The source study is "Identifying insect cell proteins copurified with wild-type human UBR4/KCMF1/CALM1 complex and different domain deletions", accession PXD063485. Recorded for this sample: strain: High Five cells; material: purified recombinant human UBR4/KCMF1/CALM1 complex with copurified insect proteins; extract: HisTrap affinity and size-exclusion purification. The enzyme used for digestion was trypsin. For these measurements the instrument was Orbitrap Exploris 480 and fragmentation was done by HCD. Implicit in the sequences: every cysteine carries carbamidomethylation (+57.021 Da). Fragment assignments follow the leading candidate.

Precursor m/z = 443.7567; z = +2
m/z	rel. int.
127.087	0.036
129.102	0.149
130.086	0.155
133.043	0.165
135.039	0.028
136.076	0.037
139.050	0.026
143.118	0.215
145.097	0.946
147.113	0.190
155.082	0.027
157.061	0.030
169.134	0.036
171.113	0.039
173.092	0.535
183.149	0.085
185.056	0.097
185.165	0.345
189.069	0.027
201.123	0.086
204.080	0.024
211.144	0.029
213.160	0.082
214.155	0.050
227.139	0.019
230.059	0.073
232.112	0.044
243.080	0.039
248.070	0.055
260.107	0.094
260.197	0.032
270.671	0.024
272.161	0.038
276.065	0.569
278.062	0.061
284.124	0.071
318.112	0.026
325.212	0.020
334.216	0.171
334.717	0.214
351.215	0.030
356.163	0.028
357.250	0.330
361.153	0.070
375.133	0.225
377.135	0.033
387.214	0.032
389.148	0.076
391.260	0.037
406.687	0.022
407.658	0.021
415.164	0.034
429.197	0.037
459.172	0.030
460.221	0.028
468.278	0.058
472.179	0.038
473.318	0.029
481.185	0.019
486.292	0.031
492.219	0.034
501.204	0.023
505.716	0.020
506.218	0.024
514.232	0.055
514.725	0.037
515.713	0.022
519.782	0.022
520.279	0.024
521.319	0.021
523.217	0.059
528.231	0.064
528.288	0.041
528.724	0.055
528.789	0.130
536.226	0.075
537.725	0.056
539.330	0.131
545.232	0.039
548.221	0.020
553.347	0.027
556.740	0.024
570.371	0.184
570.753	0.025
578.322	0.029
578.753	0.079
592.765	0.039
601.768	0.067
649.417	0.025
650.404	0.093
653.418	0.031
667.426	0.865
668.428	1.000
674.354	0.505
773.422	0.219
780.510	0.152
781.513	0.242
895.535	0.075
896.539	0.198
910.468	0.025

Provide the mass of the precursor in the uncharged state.
Taking the proton mass 1.00728 off the m/z and then multiplying by 2 gives 885.499 Da.

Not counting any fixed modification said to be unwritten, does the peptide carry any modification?
Modifications to report: none.

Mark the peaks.
147.113 [y(1)], 260.197 [y(2)], 357.250 [y(3)], 486.292 [y(4)], 674.354 [y(6)], 773.422 [y(7)], 387.214 [y(7)^2], 213.160 [b(2)], 129.102 [y(1)-H2O], 130.086 [y(1)-NH3], 468.278 [y(4)-H2O], 185.165 [a(2)]

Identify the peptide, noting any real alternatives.
IVGMEPIK
Match confidence: near certain
Other candidates: n/a

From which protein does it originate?
BRCA2-interacting transcriptional repressor EMSY (LOC113493186, A0A7E5VEX5), residues 615 to 622.

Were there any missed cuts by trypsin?
Count: 0.

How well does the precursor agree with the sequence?
By calculation the m/z is 443.7570, which means an error of -0.6 ppm.

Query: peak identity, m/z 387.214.
The peak at m/z 387.214 belongs to y(7)^2, i.e. the last 7 residues (VGMEPIK), charge 2+.